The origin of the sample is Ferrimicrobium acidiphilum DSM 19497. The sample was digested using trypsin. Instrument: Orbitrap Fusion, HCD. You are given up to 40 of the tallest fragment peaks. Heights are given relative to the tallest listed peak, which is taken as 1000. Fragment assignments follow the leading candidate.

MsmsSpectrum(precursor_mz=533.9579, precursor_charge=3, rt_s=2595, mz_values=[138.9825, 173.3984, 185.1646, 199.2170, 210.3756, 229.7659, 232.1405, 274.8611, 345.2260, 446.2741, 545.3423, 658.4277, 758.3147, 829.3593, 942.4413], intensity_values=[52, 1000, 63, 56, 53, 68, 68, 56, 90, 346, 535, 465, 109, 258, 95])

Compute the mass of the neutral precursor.
1598.852 Da, where the mass equals 3 times (m/z − 1.00728).

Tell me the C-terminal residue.
Arginine, i.e. R.

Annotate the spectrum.
232.1405	y2 +GR
345.2260	y3 +L
446.2741	y4 +T
545.3423	y5 +V
658.4277	y6 +L
758.3147	b7
829.3593	b8 +A
942.4413	b9 +L

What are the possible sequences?
LQ[+0.9840]EDGVDALLVTLGR, 90%

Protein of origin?
Putative peptidase (FEAC_01050, A0A0D8FXW7), residues 22 to 36.